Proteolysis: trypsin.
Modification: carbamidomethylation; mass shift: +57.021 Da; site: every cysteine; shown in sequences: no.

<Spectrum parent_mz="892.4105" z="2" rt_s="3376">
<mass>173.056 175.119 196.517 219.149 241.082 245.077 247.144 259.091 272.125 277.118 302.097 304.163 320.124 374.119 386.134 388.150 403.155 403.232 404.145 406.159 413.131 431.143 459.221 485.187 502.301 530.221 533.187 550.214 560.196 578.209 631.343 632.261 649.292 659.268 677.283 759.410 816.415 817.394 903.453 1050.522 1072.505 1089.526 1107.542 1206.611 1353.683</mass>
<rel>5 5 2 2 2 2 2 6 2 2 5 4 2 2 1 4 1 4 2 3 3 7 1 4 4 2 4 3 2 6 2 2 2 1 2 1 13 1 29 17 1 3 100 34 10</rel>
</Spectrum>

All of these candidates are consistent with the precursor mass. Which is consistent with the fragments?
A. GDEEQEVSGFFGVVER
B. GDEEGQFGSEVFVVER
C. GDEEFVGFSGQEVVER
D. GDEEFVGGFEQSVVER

C. Matched b and y fragment ions: 8 for A, 8 for B, 17 for C and 13 for D.

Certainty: 99%
Matched peaks:
mz,ion
1107.542,y10
1206.611,y11
903.453,y8
1050.522,y9
816.415,y7
1353.683,y12
431.143,b4
259.091,EE internal
578.209,b5
302.097,b3
173.056,b2
175.119,y1
403.232,y3
304.163,y2
502.301,y4
388.150,EEF-H2O internal
550.214,a5
1089.526,y10-H2O
406.159,EEF internal
413.131,b4-H2O
219.149,FV-CO internal
560.196,b5-H2O
677.283,b6
241.082,EE-H2O internal
277.118,EF internal
374.119,DEE internal
245.077,DE internal
631.343,y5
247.144,FV internal
659.268,b6-H2O
759.410,y6